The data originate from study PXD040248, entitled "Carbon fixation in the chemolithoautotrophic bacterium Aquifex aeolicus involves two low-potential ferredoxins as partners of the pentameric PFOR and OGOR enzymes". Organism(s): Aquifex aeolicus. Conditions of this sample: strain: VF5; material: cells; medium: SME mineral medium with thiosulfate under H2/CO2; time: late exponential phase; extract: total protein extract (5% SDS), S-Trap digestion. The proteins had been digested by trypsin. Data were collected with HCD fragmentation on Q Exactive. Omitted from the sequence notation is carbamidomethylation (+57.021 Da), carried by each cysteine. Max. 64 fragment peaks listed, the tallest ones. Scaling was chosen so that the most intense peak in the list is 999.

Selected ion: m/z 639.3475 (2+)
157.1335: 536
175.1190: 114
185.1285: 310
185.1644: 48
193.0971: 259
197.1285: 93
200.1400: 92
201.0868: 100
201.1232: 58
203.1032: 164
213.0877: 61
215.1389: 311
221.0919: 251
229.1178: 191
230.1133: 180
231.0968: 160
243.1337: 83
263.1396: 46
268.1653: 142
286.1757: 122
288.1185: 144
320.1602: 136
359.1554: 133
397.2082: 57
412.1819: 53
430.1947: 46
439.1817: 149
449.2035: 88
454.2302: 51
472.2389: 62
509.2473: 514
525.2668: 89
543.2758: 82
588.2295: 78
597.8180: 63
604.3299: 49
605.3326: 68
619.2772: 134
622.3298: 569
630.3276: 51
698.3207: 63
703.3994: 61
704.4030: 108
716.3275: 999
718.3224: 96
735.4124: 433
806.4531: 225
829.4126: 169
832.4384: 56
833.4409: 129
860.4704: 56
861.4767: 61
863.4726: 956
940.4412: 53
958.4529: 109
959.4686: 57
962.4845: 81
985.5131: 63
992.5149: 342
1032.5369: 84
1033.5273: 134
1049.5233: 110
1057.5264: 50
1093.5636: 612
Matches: {"AITEGAILGNYR": "very high"}
Modified residues: none; Calculated monoisotopic mass: 1276.6776 Da; Share of listed intensity explained: 57%; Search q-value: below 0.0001; Source protein: Probable cytosol aminopeptidase (pepA, O67868); Location: 125-136; Species: Aquifex aeolicus; Precursor neutral mass: 1276.680 Da
Matched peaks:
a2: 157.1335
y1: 175.1190
b2: 185.1285
int(IT-18): 197.1285
int(TE-28): 203.1032
int(TE-18): 213.0877
int(IT): 215.1389
int(TE): 231.0968
b3-18: 268.1653
b3: 286.1757
int(TEG): 288.1185
int(TEGA): 359.1554
b4-18: 397.2082
b5-18: 454.2302
b5: 472.2389
y4: 509.2473
b6-18: 525.2668
b6: 543.2758
y5: 622.3298
y6: 735.4124
y7: 806.4531
y8: 863.4726
y9: 992.5149
y10: 1093.5636